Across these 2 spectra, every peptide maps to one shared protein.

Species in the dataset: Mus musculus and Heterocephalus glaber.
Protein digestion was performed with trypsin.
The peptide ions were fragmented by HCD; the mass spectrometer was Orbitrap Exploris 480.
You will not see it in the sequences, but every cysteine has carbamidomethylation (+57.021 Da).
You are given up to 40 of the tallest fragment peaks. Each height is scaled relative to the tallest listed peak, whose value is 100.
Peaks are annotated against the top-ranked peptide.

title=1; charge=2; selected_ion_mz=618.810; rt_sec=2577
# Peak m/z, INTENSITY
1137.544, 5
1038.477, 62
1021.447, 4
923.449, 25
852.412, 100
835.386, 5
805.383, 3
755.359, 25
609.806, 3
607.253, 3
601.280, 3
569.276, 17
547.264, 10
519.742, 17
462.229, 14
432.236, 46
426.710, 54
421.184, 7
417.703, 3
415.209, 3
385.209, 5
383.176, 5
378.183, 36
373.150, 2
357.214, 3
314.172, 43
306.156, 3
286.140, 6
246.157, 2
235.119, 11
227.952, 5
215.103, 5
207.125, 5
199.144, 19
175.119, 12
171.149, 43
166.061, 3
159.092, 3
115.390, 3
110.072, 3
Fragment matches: 175.119: y1 | 246.157: y2 | 432.236: y3 | 547.264: y4 | 755.359: y6 | 378.183: y6(2+) | 852.412: y7 | 426.710: y7(2+) | 923.449: y8 | 462.229: y8(2+) | 1038.477: y9 | 519.742: y9(2+) | 1137.544: y10 | 569.276: y10(2+) | 199.144: b2 | 314.172: b3 | 385.209: b4 | 805.383: b8 | 415.209: y3-NH3 | 835.386: y7-NH3 | 417.703: y7-H2O(2+) | 1021.447: y9-NH3 | 171.149: a2 | 357.214: a4 | 609.806: parent-H2O(2+) | 207.125: int PH-CO | 215.103: int VD | 235.119: int PH | 286.140: int VDA | 306.156: int APH | 373.150: int ADW | 421.184: int DAPH | 110.072: immonium H | 159.092: immonium W
Rank 1: VVDAPHADWAR (confidence 99%)

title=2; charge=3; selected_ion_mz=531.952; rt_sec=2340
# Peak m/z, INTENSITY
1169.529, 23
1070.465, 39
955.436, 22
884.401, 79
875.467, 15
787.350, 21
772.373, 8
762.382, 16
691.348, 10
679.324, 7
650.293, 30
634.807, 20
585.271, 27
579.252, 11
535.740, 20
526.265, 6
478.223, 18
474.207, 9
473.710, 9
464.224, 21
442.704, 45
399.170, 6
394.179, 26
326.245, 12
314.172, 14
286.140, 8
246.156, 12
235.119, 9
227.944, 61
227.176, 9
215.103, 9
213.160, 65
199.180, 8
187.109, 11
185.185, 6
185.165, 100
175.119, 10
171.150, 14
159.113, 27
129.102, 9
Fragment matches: 175.119: y1 | 246.156: y2 | 464.224: y3 | 579.252: y4 | 650.293: y5 | 787.350: y6 | 394.179: y6(2+) | 884.401: y7 | 442.704: y7(2+) | 955.436: y8 | 478.223: y8(2+) | 1070.465: y9 | 535.740: y9(2+) | 1169.529: y10 | 585.271: y10(2+) | 634.807: y11(2+) | 691.348: y12(2+) | 213.160: b2 | 326.245: b3 | 185.165: a2 | 187.109: int VD-CO | 199.180: int LL-CO | 215.103: int VD | 227.176: int LL | 235.119: int PH | 286.140: int VDA | 314.172: int VVD
Rank 1: VLLVVDAPHADW[Dioxidation]AR (confidence 90%)

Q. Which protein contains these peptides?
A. Synapsin-2 (Syn2, A0AAX6QK57, Heterocephalus glaber).

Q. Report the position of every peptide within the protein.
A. VLLVVDAPHADWAR (104-117), VVDAPHADWAR (107-117).

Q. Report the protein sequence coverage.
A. They account for 14 of the protein's 571 residues (2%).